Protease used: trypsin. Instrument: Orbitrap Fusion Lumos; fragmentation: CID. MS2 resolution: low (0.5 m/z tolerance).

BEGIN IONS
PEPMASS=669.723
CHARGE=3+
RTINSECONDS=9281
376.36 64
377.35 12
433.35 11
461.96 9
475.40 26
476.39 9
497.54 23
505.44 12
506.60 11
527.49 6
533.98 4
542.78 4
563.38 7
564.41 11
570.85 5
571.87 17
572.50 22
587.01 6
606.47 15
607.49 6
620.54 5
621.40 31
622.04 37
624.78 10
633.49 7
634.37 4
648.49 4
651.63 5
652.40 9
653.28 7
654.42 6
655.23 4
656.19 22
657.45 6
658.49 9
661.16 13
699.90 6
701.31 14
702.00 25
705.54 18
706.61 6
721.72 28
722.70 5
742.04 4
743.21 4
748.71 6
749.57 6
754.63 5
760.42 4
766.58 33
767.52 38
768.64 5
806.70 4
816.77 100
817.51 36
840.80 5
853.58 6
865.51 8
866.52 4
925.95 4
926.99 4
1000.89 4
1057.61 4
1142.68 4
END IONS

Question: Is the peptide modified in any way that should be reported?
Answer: Yes, this peptide carries a TMT 6/10/11-plex tag on the N-terminus, carbamidomethylation on C12 and a TMT 6/10/11-plex tag on K15.

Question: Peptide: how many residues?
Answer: 15 residues long.

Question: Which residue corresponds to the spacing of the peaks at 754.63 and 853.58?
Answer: Gap 98.95: valine (V), residue mass 99.07.

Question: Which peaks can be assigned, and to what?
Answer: 376.36 y1 | 475.40 y2 | 606.47 y3 | 766.58 y4 | 865.51 y5 | 433.35 y5^2 | 705.54 y11^2 | 527.49 b3 | 754.63 b6 | 853.58 b7 | 1142.68 b10 | 571.87 b10^2 | 621.40 b11^2 | 701.31 b12^2 | 816.77 b14^2 | 461.96 b8-H2O^2 | 497.54 b9-H2O^2 | 377.35 y1 13C | 476.39 y2 13C | 607.49 y3 13C | 866.52 y5 13C

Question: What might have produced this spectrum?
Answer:
* [TMT6plex]-LLAAGVVSAMVC[Carbamidomethyl]MVK[TMT6plex]: 99%